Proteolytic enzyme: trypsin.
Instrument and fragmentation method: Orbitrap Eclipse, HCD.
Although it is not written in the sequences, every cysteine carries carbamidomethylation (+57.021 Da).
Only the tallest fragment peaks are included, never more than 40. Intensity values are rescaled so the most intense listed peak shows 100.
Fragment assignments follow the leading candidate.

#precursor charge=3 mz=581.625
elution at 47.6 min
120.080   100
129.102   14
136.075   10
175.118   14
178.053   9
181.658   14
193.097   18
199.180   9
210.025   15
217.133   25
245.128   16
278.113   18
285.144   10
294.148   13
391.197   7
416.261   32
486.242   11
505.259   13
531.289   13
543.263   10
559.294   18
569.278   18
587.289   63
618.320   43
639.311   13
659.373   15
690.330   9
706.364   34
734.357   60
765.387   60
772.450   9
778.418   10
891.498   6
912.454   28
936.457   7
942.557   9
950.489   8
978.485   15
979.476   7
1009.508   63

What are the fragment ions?
immonium F 120.080
y1 175.118
internal FP-CO 217.133
internal FP 245.128
b5-H2O²⁺ 285.144
b5²⁺ 294.148
y4 416.261
b4 486.242
y9²⁺ 505.259
y5 531.289
a5 559.294
b5-H2O 569.278
b5 587.289
y6 618.320
a6 706.364
b6 734.357
y7 765.387
y8 912.454
a8 950.489
b8 978.485
y9 1009.508

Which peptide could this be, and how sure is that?
1. RQSNTFPFFSDGLAR (very high, 99%)

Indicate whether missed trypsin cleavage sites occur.
Number missed: 1, directly after R1.

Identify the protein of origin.
TBC1 domain family member 2A (Tbc1d2, B1AVH7), residues 289 to 303.

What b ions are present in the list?
b4, b5, b6 and b8.

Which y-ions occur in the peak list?
y1, y4, y5, y6, y7, y8 and y9.